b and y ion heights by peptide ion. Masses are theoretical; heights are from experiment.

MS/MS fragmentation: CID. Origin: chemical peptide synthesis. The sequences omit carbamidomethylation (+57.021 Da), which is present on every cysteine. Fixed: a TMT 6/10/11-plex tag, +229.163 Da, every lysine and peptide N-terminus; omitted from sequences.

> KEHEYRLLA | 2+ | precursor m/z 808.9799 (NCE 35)
472.3242|0.040 <y4>
491.7897|0.070 <b4++>
573.3214|0.090 <b5++>
587.4281|0.170 <b1>
635.3875|1.000 <y5>
651.3719|0.640 <b6++>
707.9140|0.270 <b7++>
716.4707|0.370 <b2>
764.4301|0.880 <y6>
853.5296|0.220 <b3>
901.4890|0.400 <y7>
982.5722|0.750 <b4>
1030.5316|0.140 <y8>
1145.6355|0.050 <b5>

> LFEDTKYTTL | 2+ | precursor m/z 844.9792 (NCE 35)
343.2543|0.216 <b1>
478.2867|0.011 <y6++>
490.3227|0.080 <b2>
596.8525|0.182 <b6++>
600.3215|0.182 <y8++>
619.3653|0.114 <b3>
673.8557|0.034 <y9++>
678.3842|0.386 <b7++>
728.9080|0.523 <b8++>
734.3922|0.625 <b4>
779.4319|1.000 <b9++>
835.4399|0.318 <b5>
854.5185|0.045 <y5>
955.5662|0.500 <y6>
1070.5931|0.136 <y7>
1192.6978|0.011 <b6>
1199.6357|0.125 <y8>
1346.7041|0.182 <y9>

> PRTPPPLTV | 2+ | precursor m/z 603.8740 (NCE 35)
219.1339|0.110 <y2>
332.2180|0.030 <y3>
341.2159|0.010 <b4++>
389.7423|0.310 <b5++>
429.2708|0.070 <y4>
438.2687|0.570 <b6++>
483.3241|0.090 <b2>
494.8107|0.980 <b7++>
526.3235|0.130 <y5>
545.3345|1.000 <b8++>
584.3718|0.150 <b3>
623.3763|0.260 <y6>
681.4245|0.020 <b4>
724.4240|0.020 <y7>
778.4773|0.030 <b5>
988.6141|0.380 <b7>
1089.6617|0.020 <b8>

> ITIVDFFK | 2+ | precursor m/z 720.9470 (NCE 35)
343.2543|0.220 <b1>
376.2757|0.140 <y1>
444.3019|0.200 <b2>
523.3442|0.160 <y2>
557.3860|0.270 <b3>
656.4544|0.220 <b4>
670.4125|1.000 <y3>
771.4814|0.910 <b5>
785.4395|0.350 <y4>
884.5079|0.420 <y5>
918.5498|0.130 <b6>
997.5920|0.190 <y6>
1065.6182|0.100 <b7>
1098.6396|0.580 <y7>

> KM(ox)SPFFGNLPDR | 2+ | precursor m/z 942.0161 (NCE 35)
387.1987|0.070 <y3>
483.2456|0.010 <y8++>
500.2827|0.040 <y4>
587.4281|0.230 <b1>
606.8462|0.010 <b6++>
614.3256|0.020 <y5>
635.3569|0.010 <b7++>
671.3471|1.000 <y6>
692.3784|0.060 <b8++>
734.4635|0.070 <b2>
748.9204|0.130 <b9++>
797.4468|0.010 <b10++>
818.4155|0.100 <y7>
821.4955|0.050 <b3>
854.9603|0.310 <b11++>
918.5483|0.030 <b4>
965.4839|0.020 <y8>
1062.5367|0.220 <y9>
1065.6167|0.030 <b5>
1149.5687|0.200 <y10>
1212.6852|0.030 <b6>
1269.7065|0.030 <b7>
1296.6041|0.100 <y11>
1383.7495|0.040 <b8>
1496.8336|0.100 <b9>
1593.8864|0.010 <b10>
1708.9133|0.320 <b11>

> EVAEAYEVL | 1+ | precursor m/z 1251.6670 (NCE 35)
359.2128|0.020 <b1>
458.2812|0.060 <b2>
529.3184|0.070 <b3>
658.3609|0.210 <b4>
729.3980|0.280 <b5>
892.4614|0.300 <b6>
893.4615|0.010 <y8>
1021.5040|0.850 <b7>
1120.5724|1.000 <b8>

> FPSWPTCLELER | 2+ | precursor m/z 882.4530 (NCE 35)
377.2386|0.340 <b1>
417.2456|0.050 <y3>
474.2914|0.020 <b2>
546.2882|0.010 <y4>
561.3234|0.070 <b3>
602.2950|0.020 <y9++>
659.3723|0.020 <y5>
694.3373|0.030 <y11++>
747.4027|0.180 <b4>
819.4029|0.030 <y6>
920.4506|0.030 <y7>
945.5032|0.030 <b6>
1017.5034|0.460 <y8>
1105.5338|0.020 <b7>
1203.5826|0.070 <y9>
1218.6179|0.030 <b8>
1290.6147|0.060 <y10>
1347.6605|0.090 <b9>
1387.6675|1.000 <y11>
1460.7445|0.020 <b10>
1589.7871|0.080 <b11>

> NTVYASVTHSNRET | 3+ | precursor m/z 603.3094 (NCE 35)
203.1082|0.010 <y3++>
249.1081|0.040 <y2>
260.1297|0.010 <y4++>
303.6457|0.080 <y5++>
344.2131|0.030 <b1>
372.1752|0.180 <y6++>
405.2092|0.050 <y3>
422.6990|0.170 <y7++>
445.2608|0.090 <b2>
472.2332|0.140 <y8++>
515.7493|0.100 <y9++>
519.2521|0.180 <y4>
544.3292|1.000 <b3>
551.2678|0.170 <y10++>
606.2842|0.040 <y5>
632.7994|0.030 <y11++>
645.3380|0.120 <b10++>
682.3337|0.040 <y12++>
702.3595|0.090 <b11++>
707.3926|0.240 <b4>
732.8575|0.050 <y13++>
743.3431|0.350 <y6>
778.4297|0.180 <b5>
780.4100|0.170 <b12++>
844.3907|0.450 <y7>
865.4617|0.190 <b6>
943.4592|0.080 <y8>
964.5301|0.060 <b7>
1030.4912|0.040 <y9>
1065.5778|0.130 <b8>
1101.5283|0.010 <y10>

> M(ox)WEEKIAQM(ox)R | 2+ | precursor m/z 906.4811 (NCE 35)
692.3275|0.500 <b3>
821.3701|1.000 <b4>
991.5920|1.000 <y6>
1120.6346|0.500 <y7>

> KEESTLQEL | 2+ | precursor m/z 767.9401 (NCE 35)
466.7763|0.030 <b4++>
517.3001|0.090 <b5++>
573.8422|0.160 <b6++>
587.4281|0.020 <b1>
637.8715|0.580 <b7++>
690.3668|0.010 <y6>
702.3928|1.000 <b8++>
716.4707|0.030 <b2>
845.5133|0.040 <b3>
932.5453|0.030 <b4>
1033.5930|0.040 <b5>
1146.6770|0.100 <b6>
1274.7356|0.030 <b7>

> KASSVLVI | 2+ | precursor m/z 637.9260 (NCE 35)
416.7683|0.080 <b4++>
466.3025|0.350 <b5++>
522.8445|1.000 <b6++>
572.3787|0.970 <b7++>
587.4281|0.010 <b1>
931.5977|0.030 <b5>
1044.6818|0.040 <b6>

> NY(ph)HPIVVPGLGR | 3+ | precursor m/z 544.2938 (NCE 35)
175.1190|0.020 <y1>
250.1530|0.020 <y5++>
344.2131|0.020 <b1>
345.2245|0.010 <y3>
349.2214|0.210 <y7++>
362.6545|0.270 <b3++>
402.2459|0.040 <y4>
411.1809|0.090 <b4++>
454.2898|0.960 <y9++>
467.7229|0.810 <b5++>
499.2987|0.890 <y5>
517.2571|0.570 <b6++>
522.8193|0.010 <y10++>
566.7913|0.340 <b7++>
587.2428|0.040 <b2>
598.3671|0.350 <y6>
643.8284|0.010 <b9++>
644.3341|0.020 <y11++>
697.4355|1.000 <y7>
700.3705|0.020 <b10++>
724.3017|0.910 <b3>
728.8812|0.030 <b11++>
810.5196|0.070 <y8>
907.5724|0.100 <y9>
1132.5753|0.010 <b7>

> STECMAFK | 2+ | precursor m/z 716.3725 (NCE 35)
317.2022|0.250 <b1>
363.2145|0.010 <y4++>
376.2757|0.710 <y1>
418.2499|0.220 <b2>
523.3442|0.830 <y2>
547.2925|0.710 <b3>
594.3813|0.770 <y3>
707.3232|0.890 <b4>
725.4218|0.380 <y4>
838.3636|0.620 <b5>
885.4524|1.000 <y5>
909.4008|0.870 <b6>
1014.4950|0.350 <y6>
1056.4691|0.540 <b7>
1115.5427|0.470 <y7>